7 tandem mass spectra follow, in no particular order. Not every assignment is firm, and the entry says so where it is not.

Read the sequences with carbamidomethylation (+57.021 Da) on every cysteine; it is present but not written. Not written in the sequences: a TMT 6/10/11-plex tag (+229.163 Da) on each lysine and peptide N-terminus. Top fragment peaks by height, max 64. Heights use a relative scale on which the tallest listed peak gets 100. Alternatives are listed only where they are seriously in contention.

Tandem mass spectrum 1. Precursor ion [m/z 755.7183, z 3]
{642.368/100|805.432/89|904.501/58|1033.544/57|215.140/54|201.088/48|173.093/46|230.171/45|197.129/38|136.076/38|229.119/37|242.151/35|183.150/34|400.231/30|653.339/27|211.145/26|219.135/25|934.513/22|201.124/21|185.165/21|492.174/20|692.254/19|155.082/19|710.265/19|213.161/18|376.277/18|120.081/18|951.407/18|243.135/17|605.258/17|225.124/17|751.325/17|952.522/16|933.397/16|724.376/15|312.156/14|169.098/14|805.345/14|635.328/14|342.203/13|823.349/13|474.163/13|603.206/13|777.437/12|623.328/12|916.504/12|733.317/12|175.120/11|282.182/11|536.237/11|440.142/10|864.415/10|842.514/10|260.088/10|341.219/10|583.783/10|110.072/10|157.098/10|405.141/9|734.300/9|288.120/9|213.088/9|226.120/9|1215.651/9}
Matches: {"PSLDYVELSPLAPSS(ph)PQR": "90%", "PSLDYVELSPLAPS(ph)SPQR": "10%"}
Same sequence; the site is what is uncertain.
Molecular formula: C95[13C]4H159N23[15N]O34P
Source protein: TRIO and F-actin-binding protein (Triobp, Q99KW3)
Fragment assignments for the first candidate:
{642.368/100 <b4>|805.432/89 <b5>|904.501/58 <b6>|1033.544/57 <b7>|215.140/54 <?>|201.088/48 <?>|173.093/46 <?>|230.171/45 <cleaved tag>|197.129/38 <?>|136.076/38 <immonium Y>|229.119/37 <?>|242.151/35 <?>|183.150/34 <?>|400.231/30 <y3>|653.339/27 <y6-H3PO4>|211.145/26 <?>|219.135/25 <?>|934.513/22 <y9-H3PO4>|201.124/21 <?>|185.165/21 <?>|492.174/20 <?>|692.254/19 <?>|155.082/19 <?>|710.265/19 <?>|213.161/18 <?>|376.277/18 <?>|120.081/18 <?>|951.407/18 <?>|243.135/17 <?>|605.258/17 <?>|225.124/17 <?>|751.325/17 <?>|952.522/16 <?>|933.397/16 <?>|724.376/15 <y7-H3PO4>|312.156/14 <?>|169.098/14 <?>|805.345/14 <?>|635.328/14 <?>|342.203/13 <int(VEL)>|823.349/13 <?>|474.163/13 <?>|603.206/13 <?>|777.437/12 <a5>|623.328/12 <?>|916.504/12 <?>|733.317/12 <?>|175.120/11 <y1>|282.182/11 <int(PLA)>|536.237/11 <?>|440.142/10 <?>|864.415/10 <?>|842.514/10 <?>|260.088/10 <?>|341.219/10 <?>|583.783/10 <?>|110.072/10 <?>|157.098/10 <?>|405.141/9 <?>|734.300/9 <?>|288.120/9 <?>|213.088/9 <?>|226.120/9 <?>|1215.651/9 <b9-H2O>}

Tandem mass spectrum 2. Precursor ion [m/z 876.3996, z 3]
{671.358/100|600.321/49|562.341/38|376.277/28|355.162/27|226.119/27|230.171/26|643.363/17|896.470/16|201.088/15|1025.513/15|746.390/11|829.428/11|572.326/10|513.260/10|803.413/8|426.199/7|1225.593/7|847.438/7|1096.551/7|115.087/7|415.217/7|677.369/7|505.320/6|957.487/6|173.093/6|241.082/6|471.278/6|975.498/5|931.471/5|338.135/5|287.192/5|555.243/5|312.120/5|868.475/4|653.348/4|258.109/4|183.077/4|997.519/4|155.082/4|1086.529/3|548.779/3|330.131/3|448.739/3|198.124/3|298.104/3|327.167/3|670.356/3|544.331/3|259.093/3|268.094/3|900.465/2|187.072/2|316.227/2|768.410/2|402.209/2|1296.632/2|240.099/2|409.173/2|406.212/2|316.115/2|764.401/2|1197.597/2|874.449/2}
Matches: {"GPSEAPQEAEAEEGAT(ph)SDGEK": "65%", "GPSEAPQEAEAEEGATS(ph)DGEK": "35%"}
Same sequence; the site is what is uncertain.
Source protein: A-kinase anchor protein 12 (Akap12, Q9WTQ5)
Fragment assignments for the first candidate:
{671.358/100 <b5>|600.321/49 <b4>|562.341/38 <y3>|376.277/28 <y1>|355.162/27 <int(PQE)>|226.119/27 <int(PQ)>|230.171/26 <cleaved tag>|643.363/17 <a5>|896.470/16 <b7>|201.088/15 <int(EA)>|1025.513/15 <b8>|746.390/11 <y5-H2O>|829.428/11 <?>|572.326/10 <a4>|513.260/10 <?>|803.413/8 <?>|426.199/7 <int(EAPQ)>|1225.593/7 <b10>|847.438/7 <y6-H3PO4>|1096.551/7 <b9>|115.087/7 <?>|415.217/7 <?>|677.369/7 <y4>|505.320/6 <y2>|957.487/6 <?>|173.093/6 <int(EA-CO)>|241.082/6 <int(EE-H2O)>|471.278/6 <b3>|975.498/5 <y8-H3PO4>|931.471/5 <?>|338.135/5 <?>|287.192/5 <b1>|555.243/5 <int(PQEAE)>|312.120/5 <int(EAE-H2O)>|868.475/4 <a7>|653.348/4 <b5-H2O>|258.109/4 <int(QE)>|183.077/4 <int(EA-H2O)>|997.519/4 <a8>|155.082/4 <?>|1086.529/3 <?>|548.779/3 <?>|330.131/3 <int(EAE)>|448.739/3 <?>|198.124/3 <int(PQ-CO)>|298.104/3 <int(EEG-H2O)>|327.167/3 <?>|670.356/3 <?>|544.331/3 <y3-H2O>|259.093/3 <int(EE)>|268.094/3 <?>|900.465/2 <?>|187.072/2 <int(EG)>|316.227/2 <?>|768.410/2 <b6>|402.209/2 <?>|1296.632/2 <b11>|240.099/2 <int(QE-H2O)>|409.173/2 <?>|406.212/2 <?>|316.115/2 <int(EEG)>|764.401/2 <y5>|1197.597/2 <a10>|874.449/2 <?>}

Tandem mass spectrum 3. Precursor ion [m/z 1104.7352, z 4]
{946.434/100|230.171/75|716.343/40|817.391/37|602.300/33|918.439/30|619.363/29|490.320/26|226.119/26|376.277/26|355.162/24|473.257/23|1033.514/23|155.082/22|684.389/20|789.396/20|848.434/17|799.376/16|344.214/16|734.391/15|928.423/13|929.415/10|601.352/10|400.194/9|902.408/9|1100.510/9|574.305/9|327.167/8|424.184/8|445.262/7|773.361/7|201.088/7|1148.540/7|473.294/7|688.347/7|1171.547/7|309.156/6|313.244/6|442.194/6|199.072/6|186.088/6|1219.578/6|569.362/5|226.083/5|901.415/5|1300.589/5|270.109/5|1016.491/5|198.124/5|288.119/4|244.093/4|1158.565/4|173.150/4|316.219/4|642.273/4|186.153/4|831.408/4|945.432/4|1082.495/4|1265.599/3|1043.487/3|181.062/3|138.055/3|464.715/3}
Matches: {"NEENTEPGAESAENADDPNKDTS(ph)ENADGQNDENK": "55%", "NEENTEPGAESAENADDPNKDT(ph)SENADGQNDENK": "30%", "NEENTEPGAES(ph)AENADDPNKDTSENADGQNDENK": "15%"}
Same sequence; the site is what is uncertain.
Source protein: Matrin-3 (Matr3, Q8K310)
Fragment assignments for the first candidate:
{946.434/100 <b6>|230.171/75 <cleaved tag>|716.343/40 <b4>|817.391/37 <b5>|602.300/33 <b3>|918.439/30 <a6>|619.363/29 <y3>|490.320/26 <y2>|226.119/26 <int(PGA)>|376.277/26 <y1>|355.162/24 <int(EPGA)>|473.257/23 <b2>|1033.514/23 <y7>|155.082/22 <int(PG)>|684.389/20 <int(DPNK)>|789.396/20 <a5>|848.434/17 <y5>|799.376/16 <b5-H2O>|344.214/16 <b1>|734.391/15 <y4>|928.423/13 <b6-H2O>|929.415/10 <b6-NH3>|601.352/10 <y3-H2O>|400.194/9 <?>|902.408/9 <?>|1100.510/9 <b8>|574.305/9 <a3>|327.167/8 <?>|424.184/8 <?>|445.262/7 <a2>|773.361/7 <?>|201.088/7 <int(AE)>|1148.540/7 <y8>|473.294/7 <y2-NH3>|688.347/7 <a4>|1171.547/7 <b9>|309.156/6 <?>|313.244/6 <?>|442.194/6 <int(NTEP)>|199.072/6 <?>|186.088/6 <int(NA)>|1219.578/6 <y9>|569.362/5 <int(PNK)>|226.083/5 <int(EN-H2O)>|901.415/5 <?>|1300.589/5 <b10>|270.109/5 <int(AES-H2O)>|1016.491/5 <y7-NH3>|198.124/5 <?>|288.119/4 <int(AES)>|244.093/4 <int(EN)>|1158.565/4 <y17-H3PO4(2+)>|173.150/4 <?>|316.219/4 <a1>|642.273/4 <?>|186.153/4 <?>|831.408/4 <y5-NH3>|945.432/4 <?>|1082.495/4 <?>|1265.599/3 <?>|1043.487/3 <b7>|181.062/3 <?>|138.055/3 <?>|464.715/3 <?>}

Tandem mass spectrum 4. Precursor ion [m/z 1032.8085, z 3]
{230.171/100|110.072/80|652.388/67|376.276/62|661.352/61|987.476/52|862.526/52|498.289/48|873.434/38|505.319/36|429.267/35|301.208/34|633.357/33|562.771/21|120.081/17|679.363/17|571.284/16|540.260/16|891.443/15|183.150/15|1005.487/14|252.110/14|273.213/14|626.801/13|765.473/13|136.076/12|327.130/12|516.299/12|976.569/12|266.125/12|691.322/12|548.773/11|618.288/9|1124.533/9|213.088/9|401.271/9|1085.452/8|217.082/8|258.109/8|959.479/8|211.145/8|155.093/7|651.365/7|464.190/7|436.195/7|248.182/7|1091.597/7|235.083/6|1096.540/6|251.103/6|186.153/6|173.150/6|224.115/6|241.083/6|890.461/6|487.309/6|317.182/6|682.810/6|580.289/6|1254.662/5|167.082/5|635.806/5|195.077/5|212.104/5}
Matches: {"AQS(ph)YPDNHQEFTDYDNPIFEK": "95%"}
Molecular formula: C130[13C]8H197N30[15N]2O47P
Source protein: Mitogen-activated protein kinase kinase kinase 2 (Map3k2, Q61083)
Fragment assignments:
{230.171/100 <cleaved tag>|110.072/80 <immonium H>|652.388/67 <y3>|376.276/62 <y1>|661.352/61 <b4-H3PO4>|987.476/52 <b7-H3PO4>|862.526/52 <y5>|498.289/48 <b3-H3PO4>|873.434/38 <b6-H3PO4>|505.319/36 <y2>|429.267/35 <b2>|301.208/34 <b1>|633.357/33 <?>|562.771/21 <b8-H3PO4(2+)>|120.081/17 <immonium F>|679.363/17 <?>|571.284/16 <?>|540.260/16 <?>|891.443/15 <?>|183.150/15 <int(PI-CO)>|1005.487/14 <?>|252.110/14 <int(NH)>|273.213/14 <a1>|626.801/13 <b9-H3PO4(2+)>|765.473/13 <y4>|136.076/12 <immonium Y>|327.130/12 <int(PDN)>|516.299/12 <?>|976.569/12 <y6>|266.125/12 <int(HQ)>|691.322/12 <b10-H3PO4(2+)>|548.773/11 <?>|618.288/9 <?>|1124.533/9 <b8-H3PO4>|213.088/9 <int(PD)>|401.271/9 <a2>|1085.452/8 <b7>|217.082/8 <int(TD)>|258.109/8 <int(QE)>|959.479/8 <?>|211.145/8 <int(PI)>|155.093/7 <?>|651.365/7 <?>|464.190/7 <int(PDNH)>|436.195/7 <?>|248.182/7 <?>|1091.597/7 <y7>|235.083/6 <?>|1096.540/6 <?>|251.103/6 <?>|186.153/6 <?>|173.150/6 <?>|224.115/6 <int(NH-CO)>|241.083/6 <?>|890.461/6 <?>|487.309/6 <y2-H2O>|317.182/6 <?>|682.810/6 <?>|580.289/6 <?>|1254.662/5 <y8>|167.082/5 <?>|635.806/5 <?>|195.077/5 <?>|212.104/5 <int(NP)>}

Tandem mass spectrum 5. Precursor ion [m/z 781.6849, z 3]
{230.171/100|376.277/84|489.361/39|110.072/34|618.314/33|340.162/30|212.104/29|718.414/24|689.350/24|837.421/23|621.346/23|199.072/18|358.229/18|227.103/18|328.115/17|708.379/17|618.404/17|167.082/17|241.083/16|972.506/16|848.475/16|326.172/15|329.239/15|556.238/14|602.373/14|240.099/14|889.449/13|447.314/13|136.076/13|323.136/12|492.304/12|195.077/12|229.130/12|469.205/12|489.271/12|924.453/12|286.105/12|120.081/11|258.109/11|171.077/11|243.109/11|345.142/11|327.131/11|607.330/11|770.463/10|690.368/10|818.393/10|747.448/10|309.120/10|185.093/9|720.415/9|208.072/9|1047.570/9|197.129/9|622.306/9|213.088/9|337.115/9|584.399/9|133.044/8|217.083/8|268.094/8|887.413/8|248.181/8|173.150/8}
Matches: {"VYESESCTDS(ph)EEELK": "55%", "VYESESCT(ph)DSEEELK": "40%", "VYESES(ph)CTDSEEELK": "5%"}
Same sequence; the site is what is uncertain.
Source protein: DNA polymerase delta subunit 3 (Pold3, Q9EQ28)
Fragment assignments for the first candidate:
{230.171/100 <cleaved tag>|376.277/84 <y1>|489.361/39 <y2>|110.072/34 <?>|618.314/33 <?>|340.162/30 <?>|212.104/29 <?>|718.414/24 <?>|689.350/24 <?>|837.421/23 <b5>|621.346/23 <b3>|199.072/18 <?>|358.229/18 <?>|227.103/18 <?>|328.115/17 <?>|708.379/17 <b4>|618.404/17 <y3>|167.082/17 <?>|241.083/16 <?>|972.506/16 <?>|848.475/16 <?>|326.172/15 <?>|329.239/15 <b1>|556.238/14 <?>|602.373/14 <?>|240.099/14 <?>|889.449/13 <?>|447.314/13 <?>|136.076/13 <immonium Y>|323.136/12 <?>|492.304/12 <b2>|195.077/12 <?>|229.130/12 <?>|469.205/12 <?>|489.271/12 <?>|924.453/12 <b6>|286.105/12 <?>|120.081/11 <?>|258.109/11 <?>|171.077/11 <?>|243.109/11 <?>|345.142/11 <?>|327.131/11 <?>|607.330/11 <?>|770.463/10 <?>|690.368/10 <b4-H2O>|818.393/10 <?>|747.448/10 <y4>|309.120/10 <?>|185.093/9 <?>|720.415/9 <?>|208.072/9 <?>|1047.570/9 <?>|197.129/9 <?>|622.306/9 <?>|213.088/9 <?>|337.115/9 <?>|584.399/9 <?>|133.044/8 <immonium C(cam)>|217.083/8 <?>|268.094/8 <?>|887.413/8 <?>|248.181/8 <?>|173.150/8 <?>}

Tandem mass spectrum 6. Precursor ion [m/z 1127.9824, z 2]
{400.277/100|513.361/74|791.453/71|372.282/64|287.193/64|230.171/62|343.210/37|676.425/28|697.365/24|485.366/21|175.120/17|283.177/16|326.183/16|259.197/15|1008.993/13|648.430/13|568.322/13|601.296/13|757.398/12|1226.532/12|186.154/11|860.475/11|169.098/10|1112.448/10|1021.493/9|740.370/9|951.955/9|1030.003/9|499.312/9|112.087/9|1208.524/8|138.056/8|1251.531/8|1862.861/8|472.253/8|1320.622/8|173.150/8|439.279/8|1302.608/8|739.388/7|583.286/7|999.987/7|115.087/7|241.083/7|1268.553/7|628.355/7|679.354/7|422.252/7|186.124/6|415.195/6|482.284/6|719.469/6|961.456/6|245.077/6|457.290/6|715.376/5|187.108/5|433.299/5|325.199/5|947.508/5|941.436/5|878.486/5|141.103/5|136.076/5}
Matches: {"GLLYDS(ph)S(ph)EEDEERPAR": "99%"}
Molecular formula: C85[13C]4H142N23[15N]O40P2
Source protein: DNA replication licensing factor MCM2 (Mcm2, P97310)
Fragment assignments:
{400.277/100 <b2>|513.361/74 <b3>|791.453/71 <b5>|372.282/64 <a2>|287.193/64 <b1>|230.171/62 <cleaved tag>|343.210/37 <y3>|676.425/28 <b4>|697.365/24 <?>|485.366/21 <a3>|175.120/17 <y1>|283.177/16 <?>|326.183/16 <y3-NH3>|259.197/15 <a1>|1008.993/13 <?>|648.430/13 <a4>|568.322/13 <?>|601.296/13 <?>|757.398/12 <y6>|1226.532/12 <?>|186.154/11 <?>|860.475/11 <b6-H3PO4>|169.098/10 <int(PA)>|1112.448/10 <?>|1021.493/9 <?>|740.370/9 <y6-NH3>|951.955/9 <?>|1030.003/9 <?>|499.312/9 <y4>|112.087/9 <immonium R-NH3>|1208.524/8 <?>|138.056/8 <?>|1251.531/8 <?>|1862.861/8 <?>|472.253/8 <?>|1320.622/8 <?>|173.150/8 <?>|439.279/8 <?>|1302.608/8 <?>|739.388/7 <y6-H2O>|583.286/7 <?>|999.987/7 <?>|115.087/7 <?>|241.083/7 <?>|1268.553/7 <?>|628.355/7 <y5>|679.354/7 <?>|422.252/7 <?>|186.124/6 <?>|415.195/6 <int(EER)>|482.284/6 <y4-NH3>|719.469/6 <?>|961.456/6 <?>|245.077/6 <int(ED)>|457.290/6 <?>|715.376/5 <?>|187.108/5 <?>|433.299/5 <?>|325.199/5 <y3-H2O>|947.508/5 <?>|941.436/5 <?>|878.486/5 <?>|141.103/5 <int(PA-CO)>|136.076/5 <immonium Y>}

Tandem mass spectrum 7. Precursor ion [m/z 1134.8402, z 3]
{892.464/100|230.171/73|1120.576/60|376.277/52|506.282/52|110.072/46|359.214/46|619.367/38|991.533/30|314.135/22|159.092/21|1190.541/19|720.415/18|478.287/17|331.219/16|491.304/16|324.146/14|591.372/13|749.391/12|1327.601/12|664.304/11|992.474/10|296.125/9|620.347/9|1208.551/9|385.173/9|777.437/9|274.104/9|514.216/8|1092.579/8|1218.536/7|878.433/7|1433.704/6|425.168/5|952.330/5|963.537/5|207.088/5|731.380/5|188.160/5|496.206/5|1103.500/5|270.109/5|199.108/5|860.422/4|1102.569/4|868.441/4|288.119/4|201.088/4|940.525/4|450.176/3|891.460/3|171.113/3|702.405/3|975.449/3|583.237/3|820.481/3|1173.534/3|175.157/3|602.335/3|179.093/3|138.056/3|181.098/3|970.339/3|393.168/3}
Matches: {"EFITGDVEPTDAESAWHS(ph)ENEEEDK": "85%", "EFITGDVEPTDAES(ph)AWHSENEEEDK": "10%"}
Same sequence; the site is what is uncertain.
Molecular formula: C137[13C]8H215N32[15N]2O58P
Source protein: Nucleosome assembly protein 1-like 4 (Nap1l4, Q78ZA7)
Fragment assignments for the first candidate:
{892.464/100 <b6>|230.171/73 <cleaved tag>|1120.576/60 <b8>|376.277/52 <y1>|506.282/52 <b2>|110.072/46 <immonium H>|359.214/46 <b1>|619.367/38 <b3>|991.533/30 <b7>|314.135/22 <int(PTD)>|159.092/21 <immonium W>|1190.541/19 <y8-H3PO4>|720.415/18 <b4>|478.287/17 <a2>|331.219/16 <a1>|491.304/16 <y2>|324.146/14 <int(WH)>|591.372/13 <a3>|749.391/12 <y4>|1327.601/12 <?>|664.304/11 <y9-H3PO4(2+)>|992.474/10 <y6>|296.125/9 <int(PTD-H2O)>|620.347/9 <y3>|1208.551/9 <?>|385.173/9 <int(PTDA)>|777.437/9 <b5>|274.104/9 <int(TGD)>|514.216/8 <int(PTDAE)>|1092.579/8 <a8>|1218.536/7 <?>|878.433/7 <y5>|1433.704/6 <b11>|425.168/5 <?>|952.330/5 <?>|963.537/5 <a7>|207.088/5 <?>|731.380/5 <y4-H2O>|188.160/5 <?>|496.206/5 <?>|1103.500/5 <y7-H2O>|270.109/5 <int(TDA-H2O)>|199.108/5 <int(PT)>|860.422/4 <y5-H2O>|1102.569/4 <b8-H2O>|868.441/4 <?>|288.119/4 <int(TDA)>|201.088/4 <int(AE)>|940.525/4 <?>|450.176/3 <?>|891.460/3 <?>|171.113/3 <int(PT-CO)>|702.405/3 <b4-H2O>|975.449/3 <y6-NH3>|583.237/3 <?>|820.481/3 <?>|1173.534/3 <?>|175.157/3 <?>|602.335/3 <y3-H2O>|179.093/3 <?>|138.056/3 <?>|181.098/3 <int(PT-H2O)>|970.339/3 <?>|393.168/3 <?>}

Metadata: Source species: Mus musculus.